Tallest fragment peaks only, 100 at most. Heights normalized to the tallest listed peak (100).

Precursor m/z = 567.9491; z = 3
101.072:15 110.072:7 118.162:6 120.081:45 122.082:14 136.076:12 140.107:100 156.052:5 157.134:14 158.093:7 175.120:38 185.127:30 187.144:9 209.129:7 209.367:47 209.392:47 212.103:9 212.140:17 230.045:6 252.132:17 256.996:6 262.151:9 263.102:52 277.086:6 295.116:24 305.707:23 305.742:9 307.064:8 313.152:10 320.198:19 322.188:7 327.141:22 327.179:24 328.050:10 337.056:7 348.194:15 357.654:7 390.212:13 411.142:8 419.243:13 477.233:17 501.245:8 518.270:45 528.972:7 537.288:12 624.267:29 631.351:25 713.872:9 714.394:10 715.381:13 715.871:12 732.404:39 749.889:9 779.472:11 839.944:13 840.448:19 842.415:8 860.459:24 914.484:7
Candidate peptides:
  K[Propionyl]YEM[Oxidation]FAQTLQQSR, 0.55
  [Propionyl]-KYEM[Oxidation]FAQTLQQSR, 0.35
The fragments leave the site open.
Protein match: Transitional endoplasmic reticulum ATPase (VCP, P55072)
Observed mass: 1700.825 Da
Peak annotations for the first candidate: Imm-Q at 101.072, Imm-F at 120.081, Imm-Y at 136.076, a1 at 157.134, y1-NH3 at 158.093, y1 at 175.120, y2 at 262.151, a2 at 320.198, b2 at 348.194, y3 at 390.212, b3 at 477.233, y4-NH3 at 501.245, y4 at 518.270, b4 at 624.267, y5 at 631.351, y6-H2O at 714.394, y6-NH3 at 715.381, y6 at 732.404, y7 at 860.459, y8-NH3 at 914.484

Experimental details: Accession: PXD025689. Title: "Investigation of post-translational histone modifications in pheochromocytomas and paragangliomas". Sample source (organism): Homo sapiens. Experimental condition: extract: histone enrichment, propionylation and phenyl isocyanate derivatisation. Digestion was done with trypsin. The instrument in this experiment was Q Exactive HF.